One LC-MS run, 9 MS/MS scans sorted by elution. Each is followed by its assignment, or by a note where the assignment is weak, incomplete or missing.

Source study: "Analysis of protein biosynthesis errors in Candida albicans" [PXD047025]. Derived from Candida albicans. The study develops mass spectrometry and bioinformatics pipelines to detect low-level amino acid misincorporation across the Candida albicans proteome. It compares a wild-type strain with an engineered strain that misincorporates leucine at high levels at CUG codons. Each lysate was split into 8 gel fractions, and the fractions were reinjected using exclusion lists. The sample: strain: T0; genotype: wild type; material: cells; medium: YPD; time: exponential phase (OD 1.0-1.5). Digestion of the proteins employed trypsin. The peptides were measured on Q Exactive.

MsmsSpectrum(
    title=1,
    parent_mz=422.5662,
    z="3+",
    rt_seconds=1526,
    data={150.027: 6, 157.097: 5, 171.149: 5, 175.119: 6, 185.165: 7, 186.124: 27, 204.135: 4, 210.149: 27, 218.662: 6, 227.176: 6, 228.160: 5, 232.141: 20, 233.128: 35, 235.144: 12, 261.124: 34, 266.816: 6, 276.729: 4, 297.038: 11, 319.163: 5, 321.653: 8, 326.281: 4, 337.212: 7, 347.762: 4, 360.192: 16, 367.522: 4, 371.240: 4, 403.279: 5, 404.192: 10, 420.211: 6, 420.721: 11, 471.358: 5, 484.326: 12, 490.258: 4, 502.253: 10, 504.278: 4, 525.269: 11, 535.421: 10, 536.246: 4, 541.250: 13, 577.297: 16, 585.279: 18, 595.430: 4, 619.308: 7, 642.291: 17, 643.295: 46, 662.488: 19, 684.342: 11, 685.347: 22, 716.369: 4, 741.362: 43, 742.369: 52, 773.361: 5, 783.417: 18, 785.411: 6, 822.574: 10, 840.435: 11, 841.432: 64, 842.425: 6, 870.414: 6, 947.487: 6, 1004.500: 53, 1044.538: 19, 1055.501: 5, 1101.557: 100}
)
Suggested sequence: TRILYGGSVN(deam)GK
Match confidence: doubtful, 30%
Other possibilities: nothing close
Precursor neutral mass: 1264.677 Da
Peak identities: 186.124 b3(2+) | 484.326 b4 | 619.308 y7 | 319.163 y3 | 371.240 b3 | 204.135 y2

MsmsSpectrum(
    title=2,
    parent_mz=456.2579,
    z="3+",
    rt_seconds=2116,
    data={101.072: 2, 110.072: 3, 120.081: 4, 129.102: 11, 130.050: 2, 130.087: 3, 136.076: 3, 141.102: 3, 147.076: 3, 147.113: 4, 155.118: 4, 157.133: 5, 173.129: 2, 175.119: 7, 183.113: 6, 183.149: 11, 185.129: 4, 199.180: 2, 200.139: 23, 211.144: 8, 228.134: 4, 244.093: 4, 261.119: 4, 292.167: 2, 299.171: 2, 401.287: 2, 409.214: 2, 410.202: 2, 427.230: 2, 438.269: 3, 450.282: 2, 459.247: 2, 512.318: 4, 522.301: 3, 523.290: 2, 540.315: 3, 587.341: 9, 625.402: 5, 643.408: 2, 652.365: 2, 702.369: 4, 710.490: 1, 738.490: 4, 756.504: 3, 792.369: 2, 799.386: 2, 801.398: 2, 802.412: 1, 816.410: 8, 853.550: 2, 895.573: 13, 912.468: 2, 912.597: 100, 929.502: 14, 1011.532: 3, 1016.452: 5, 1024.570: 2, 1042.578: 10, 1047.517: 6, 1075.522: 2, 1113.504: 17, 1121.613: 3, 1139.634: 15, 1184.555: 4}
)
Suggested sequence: NLPLLNN(deam)HFRK
Match confidence: fairly confident, 95%
Other possibilities: nothing close
Monoisotopic mass: 1365.7517 Da
Explained intensity: 32%
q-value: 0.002
Precursor neutral mass: 1365.752 Da
Peak identities: 200.139 a2 | 1139.634 y9 | 929.502 y7 | 129.102 y1-H2O | 1042.578 y8 | 587.341 y4 | 816.410 y6 | 1047.517 b9-NH3 | 120.081 immonium F | 147.113 y1 | 228.134 b2 | 702.369 y5 | 130.087 y1-NH3 | 438.269 b4 | 110.072 immonium H | 912.468 y7-NH3 | 450.282 y3 | 459.247 b8(2+) | 799.386 y6-NH3

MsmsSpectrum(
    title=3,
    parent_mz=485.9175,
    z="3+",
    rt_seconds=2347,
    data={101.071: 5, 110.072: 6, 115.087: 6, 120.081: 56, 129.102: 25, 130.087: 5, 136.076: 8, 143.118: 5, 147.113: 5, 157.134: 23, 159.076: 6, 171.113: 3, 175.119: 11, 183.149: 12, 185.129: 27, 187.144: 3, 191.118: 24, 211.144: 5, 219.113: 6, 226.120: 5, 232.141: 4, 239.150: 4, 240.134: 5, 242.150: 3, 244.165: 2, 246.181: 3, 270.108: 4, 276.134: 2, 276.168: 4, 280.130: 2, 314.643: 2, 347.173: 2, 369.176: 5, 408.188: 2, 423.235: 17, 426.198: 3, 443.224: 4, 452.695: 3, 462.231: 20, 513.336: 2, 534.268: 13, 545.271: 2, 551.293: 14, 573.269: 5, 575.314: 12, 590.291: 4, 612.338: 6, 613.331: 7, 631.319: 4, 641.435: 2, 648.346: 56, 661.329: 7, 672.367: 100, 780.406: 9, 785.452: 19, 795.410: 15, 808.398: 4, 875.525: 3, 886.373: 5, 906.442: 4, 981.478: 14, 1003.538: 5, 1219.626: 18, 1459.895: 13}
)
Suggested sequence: AFQKE(cam)FPQFTR
Match confidence: leaning, 65%
Other possibilities: AFQK(cam)EFPQFTR, doubtful, 5%
The site of the modification is ambiguous.
Precursor neutral mass: 1454.731 Da
Peak identities (first sequence): 120.081 immonium F | 648.346 y5 | 191.118 a2 | 462.231 int KE(cam)F | 1219.626 y9-H2O | 423.235 y3 | 795.410 y6 | 551.293 y4 | 981.478 y7 | 534.268 y4-NH3 | 175.119 y1 | 780.406 a6 | 661.329 b5 | 219.113 b2 | 101.071 immonium Q | 590.291 int FQKE(cam) | 443.224 int QKE(cam) | 276.168 y2 | 808.398 b6 | 631.319 y5-NH3 | 347.173 b3

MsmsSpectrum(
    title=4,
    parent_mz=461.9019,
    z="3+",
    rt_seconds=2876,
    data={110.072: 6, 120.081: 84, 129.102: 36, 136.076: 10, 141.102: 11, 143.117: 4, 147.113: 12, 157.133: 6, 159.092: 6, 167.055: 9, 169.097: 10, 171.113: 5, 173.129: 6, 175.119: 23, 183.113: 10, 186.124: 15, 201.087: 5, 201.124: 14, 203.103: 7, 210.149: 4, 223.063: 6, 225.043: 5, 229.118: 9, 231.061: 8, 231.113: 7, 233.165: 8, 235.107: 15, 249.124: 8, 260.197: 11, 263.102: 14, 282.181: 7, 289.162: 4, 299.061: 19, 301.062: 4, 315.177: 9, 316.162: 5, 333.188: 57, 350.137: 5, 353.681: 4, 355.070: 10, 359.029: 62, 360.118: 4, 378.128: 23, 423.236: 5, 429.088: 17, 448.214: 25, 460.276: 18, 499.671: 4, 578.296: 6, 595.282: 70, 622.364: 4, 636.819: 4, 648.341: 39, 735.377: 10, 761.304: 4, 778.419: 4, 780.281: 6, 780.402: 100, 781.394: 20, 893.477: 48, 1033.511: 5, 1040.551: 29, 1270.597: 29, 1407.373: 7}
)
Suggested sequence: IDDFIK(cam)FDTGR
Match confidence: fairly confident, 90%
Other possibilities: nothing close
Monoisotopic mass: 1382.6830 Da
Explained intensity: 54%
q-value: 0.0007
Precursor neutral mass: 1382.684 Da
Peak identities: 780.402 y6 | 120.081 immonium F | 595.282 y5 | 333.188 y3 | 893.477 y7 | 1040.551 y8 | 1270.597 y10 | 448.214 y4 | 378.128 int DDF | 175.119 y1 | 235.107 int DF-CO | 201.124 a2 | 263.102 int DF | 315.177 y3-H2O | 229.118 b2 | 231.061 int DD | 578.296 y9(2+) | 316.162 y3-NH3

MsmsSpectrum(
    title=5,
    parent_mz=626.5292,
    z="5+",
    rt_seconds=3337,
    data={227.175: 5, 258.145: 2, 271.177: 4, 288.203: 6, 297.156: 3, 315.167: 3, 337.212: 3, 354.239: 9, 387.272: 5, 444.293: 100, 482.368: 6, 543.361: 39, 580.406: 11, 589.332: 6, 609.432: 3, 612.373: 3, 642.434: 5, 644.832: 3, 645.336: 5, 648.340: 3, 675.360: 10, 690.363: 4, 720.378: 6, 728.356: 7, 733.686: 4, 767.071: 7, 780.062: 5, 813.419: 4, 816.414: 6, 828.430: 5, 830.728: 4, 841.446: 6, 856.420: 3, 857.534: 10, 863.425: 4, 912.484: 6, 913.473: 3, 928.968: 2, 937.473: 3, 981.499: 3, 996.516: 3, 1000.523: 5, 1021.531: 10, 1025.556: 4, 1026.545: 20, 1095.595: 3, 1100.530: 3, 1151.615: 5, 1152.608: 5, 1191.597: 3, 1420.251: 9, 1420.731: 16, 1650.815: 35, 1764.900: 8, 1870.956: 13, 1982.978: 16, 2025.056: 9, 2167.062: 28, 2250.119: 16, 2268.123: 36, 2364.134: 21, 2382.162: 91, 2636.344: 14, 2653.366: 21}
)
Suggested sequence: unknown
Precursor neutral mass: 3127.610 Da

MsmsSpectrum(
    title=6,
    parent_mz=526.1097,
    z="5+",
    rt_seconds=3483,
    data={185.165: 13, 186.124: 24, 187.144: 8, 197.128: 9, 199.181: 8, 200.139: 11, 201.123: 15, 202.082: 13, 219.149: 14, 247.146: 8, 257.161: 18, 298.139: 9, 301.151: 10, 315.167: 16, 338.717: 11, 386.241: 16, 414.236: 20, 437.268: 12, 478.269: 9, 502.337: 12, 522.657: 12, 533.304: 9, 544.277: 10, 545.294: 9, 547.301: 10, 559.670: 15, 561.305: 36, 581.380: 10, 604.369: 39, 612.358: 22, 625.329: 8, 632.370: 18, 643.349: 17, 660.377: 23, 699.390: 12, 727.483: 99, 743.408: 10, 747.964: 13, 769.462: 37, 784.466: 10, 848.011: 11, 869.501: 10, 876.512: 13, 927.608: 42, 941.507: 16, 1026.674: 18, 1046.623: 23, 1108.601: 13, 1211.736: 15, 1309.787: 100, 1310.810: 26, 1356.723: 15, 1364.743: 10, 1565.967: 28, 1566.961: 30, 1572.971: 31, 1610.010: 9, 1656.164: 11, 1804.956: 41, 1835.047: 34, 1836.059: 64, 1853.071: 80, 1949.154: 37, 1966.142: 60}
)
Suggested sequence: LSNVFVIGTEAGKPWVSLPKGKGIK with an M+1 precursor
Match confidence: confident, 99%
Other possibilities: nothing close
Monoisotopic mass: 2624.5054 Da
Explained intensity: 66%
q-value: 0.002
Precursor neutral mass: 2625.512 Da (M+1 peak)
Peak identities: 1309.787 y12 | 727.483 y7 | 1853.071 y18 | 1836.059 y18-NH3 | 1966.142 y19 | 927.608 y9 | 1949.154 y19-NH3 | 561.305 b5 | 1835.047 y18-H2O | 1566.961 y15 isotope | 1565.967 y15 | 186.124 int GK | 660.377 b6 | 414.236 b4 | 1026.674 y10 | 257.161 int AGK | 643.349 b6-NH3 | 941.507 b18-NH3(2+) | 386.241 a4 | 315.167 b3 | 201.123 b2 | 219.149 int VF-CO | 202.082 int SN | 747.964 y14(2+) | 437.268 y12(3+) | 522.657 y15(3+) | 502.337 y5 | 848.011 y16(2+) | 581.380 int PKGKGI | 301.151 int SNV | 544.277 b5-NH3 | 298.139 b3-NH3 | 247.146 int VF

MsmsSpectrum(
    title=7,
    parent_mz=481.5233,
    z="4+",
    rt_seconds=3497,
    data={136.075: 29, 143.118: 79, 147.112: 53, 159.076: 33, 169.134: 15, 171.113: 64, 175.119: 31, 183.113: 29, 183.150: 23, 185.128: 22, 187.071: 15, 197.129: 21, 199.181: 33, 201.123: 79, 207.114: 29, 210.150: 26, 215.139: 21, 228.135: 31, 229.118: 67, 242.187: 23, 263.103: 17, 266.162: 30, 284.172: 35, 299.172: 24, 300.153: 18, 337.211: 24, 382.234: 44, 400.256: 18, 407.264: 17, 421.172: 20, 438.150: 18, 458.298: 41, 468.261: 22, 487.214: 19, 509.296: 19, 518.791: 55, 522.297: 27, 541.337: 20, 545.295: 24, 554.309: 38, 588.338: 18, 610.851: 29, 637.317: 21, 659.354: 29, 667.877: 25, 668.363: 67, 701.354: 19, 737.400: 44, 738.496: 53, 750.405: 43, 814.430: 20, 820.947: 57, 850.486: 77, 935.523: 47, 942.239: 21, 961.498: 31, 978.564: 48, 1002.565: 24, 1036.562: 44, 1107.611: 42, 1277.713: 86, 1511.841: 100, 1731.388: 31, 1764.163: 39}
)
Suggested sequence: LGLGASFDALKLAE(cam)PVHK
Match confidence: doubtful, 35%
Other possibilities: nothing close
Precursor neutral mass: 1922.064 Da
Peak identities: 1511.841 y13 | 1277.713 y11 | 143.118 a2 | 850.486 y7 | 171.113 b2 | 147.112 y1 | 978.564 y8 | 737.400 y6 | 284.172 y2 | 228.135 int GLG | 266.162 y2-H2O | 299.172 int GLGA | 421.172 int ASFD

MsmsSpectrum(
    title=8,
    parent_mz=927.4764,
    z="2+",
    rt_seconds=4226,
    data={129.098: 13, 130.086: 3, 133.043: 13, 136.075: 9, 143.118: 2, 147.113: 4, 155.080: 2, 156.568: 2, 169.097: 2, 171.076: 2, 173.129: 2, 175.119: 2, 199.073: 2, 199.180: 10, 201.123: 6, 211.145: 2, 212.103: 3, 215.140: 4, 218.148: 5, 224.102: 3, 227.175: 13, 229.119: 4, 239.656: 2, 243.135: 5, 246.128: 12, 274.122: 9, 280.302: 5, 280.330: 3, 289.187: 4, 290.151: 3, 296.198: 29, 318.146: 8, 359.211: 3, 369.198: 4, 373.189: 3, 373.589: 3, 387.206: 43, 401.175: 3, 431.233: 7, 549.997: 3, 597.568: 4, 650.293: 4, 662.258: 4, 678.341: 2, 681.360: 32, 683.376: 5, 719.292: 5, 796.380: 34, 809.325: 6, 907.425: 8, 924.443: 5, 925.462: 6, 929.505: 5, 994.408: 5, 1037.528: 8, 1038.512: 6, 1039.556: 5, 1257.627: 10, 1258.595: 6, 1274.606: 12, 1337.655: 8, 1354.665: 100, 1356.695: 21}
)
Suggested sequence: ILC(cam)LPGYLQN(deam)GSTFAAK
Match confidence: confident, 99%
Other possibilities: nothing close
Monoisotopic mass: 1852.9393 Da
Explained intensity: 61%
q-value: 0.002
Precursor neutral mass: 1852.938 Da
Peak identities: 1354.665 y13 | 387.206 b3 | 796.380 y8 | 681.360 y7 | 133.043 immonium C(cam) | 227.175 b2 | 246.128 int LC(cam)-CO | 199.180 a2 | 274.122 int LC(cam) | 136.075 immonium Y | 1037.528 y10 | 318.146 int PGY | 431.233 int LPGY | 201.123 y2-NH3 | 924.443 y9 | 218.148 y2 | 147.113 y1 | 289.187 y3 | 369.198 b3-H2O | 359.211 a3 | 130.086 y1-NH3 | 290.151 int FAA | 155.080 int PG | 211.145 int LP

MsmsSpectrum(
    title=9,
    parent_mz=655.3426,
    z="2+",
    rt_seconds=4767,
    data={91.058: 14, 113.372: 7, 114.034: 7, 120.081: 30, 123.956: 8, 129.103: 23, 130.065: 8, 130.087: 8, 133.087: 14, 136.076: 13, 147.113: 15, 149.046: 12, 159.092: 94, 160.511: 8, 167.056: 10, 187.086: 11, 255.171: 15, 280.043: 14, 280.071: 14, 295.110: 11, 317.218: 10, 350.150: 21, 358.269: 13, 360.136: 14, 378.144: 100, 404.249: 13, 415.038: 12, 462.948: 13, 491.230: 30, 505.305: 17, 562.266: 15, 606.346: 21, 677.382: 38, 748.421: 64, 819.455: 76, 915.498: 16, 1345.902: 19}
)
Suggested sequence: (fo)-YWLAAATTSGIK
Match confidence: fairly confident, 90%
Other possibilities: nothing close
Monoisotopic mass: 1308.6714 Da
Explained intensity: 67%
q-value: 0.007
Precursor neutral mass: 1308.671 Da
Peak identities: 378.144 b2 | 159.092 immonium W | 819.455 y9 | 748.421 y8 | 677.382 y7 | 491.230 b3 | 129.103 y1-H2O | 606.346 y6 | 350.150 a2 | 147.113 y1 | 562.266 b4 | 360.136 b2-H2O | 136.076 immonium Y | 404.249 y4 | 317.218 y3 | 130.087 y1-NH3